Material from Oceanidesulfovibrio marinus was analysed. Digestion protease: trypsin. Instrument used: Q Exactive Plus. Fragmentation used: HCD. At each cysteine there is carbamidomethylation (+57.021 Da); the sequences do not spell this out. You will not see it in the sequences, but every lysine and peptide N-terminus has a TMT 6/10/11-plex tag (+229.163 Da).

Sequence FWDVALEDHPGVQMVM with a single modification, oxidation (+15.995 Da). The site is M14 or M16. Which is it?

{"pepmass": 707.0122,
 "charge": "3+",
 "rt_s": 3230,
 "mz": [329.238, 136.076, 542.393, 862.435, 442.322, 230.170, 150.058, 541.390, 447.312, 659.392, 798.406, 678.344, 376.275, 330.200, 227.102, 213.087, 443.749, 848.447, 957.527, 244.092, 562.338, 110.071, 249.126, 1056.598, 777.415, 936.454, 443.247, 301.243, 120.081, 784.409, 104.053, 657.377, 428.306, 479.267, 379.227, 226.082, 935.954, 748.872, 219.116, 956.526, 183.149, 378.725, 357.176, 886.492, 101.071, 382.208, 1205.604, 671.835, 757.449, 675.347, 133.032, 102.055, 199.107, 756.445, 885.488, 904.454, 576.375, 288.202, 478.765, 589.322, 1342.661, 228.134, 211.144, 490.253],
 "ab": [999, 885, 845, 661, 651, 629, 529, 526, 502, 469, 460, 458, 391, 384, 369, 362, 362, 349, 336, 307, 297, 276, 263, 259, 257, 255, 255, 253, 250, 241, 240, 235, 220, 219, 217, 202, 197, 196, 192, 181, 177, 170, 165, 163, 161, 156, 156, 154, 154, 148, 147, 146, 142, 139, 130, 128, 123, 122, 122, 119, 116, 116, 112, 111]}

Result: site M14, FWDVALEDHPGVQM[Oxidation]VM. Placement on M14 fits y1 at 150.058, y2 at 249.126 and b14 2+ at 935.954; placement on M16 does not.

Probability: 99%
Annotated peaks:
mz,ion
862.435,b13 2+
230.170,intact tag
150.058,y1
798.406,b12 2+
678.344,b3
848.447,b5
110.071,H immonium
249.126,y2
777.415,b4
936.454,b14 2+ isotope
120.081,F immonium
104.053,M immonium
935.954,b14 2+
748.872,b11 2+
101.071,Q immonium
382.208,internal-PGVQ
1205.604,b8
671.835,b9 2+
102.055,E immonium
1342.661,b9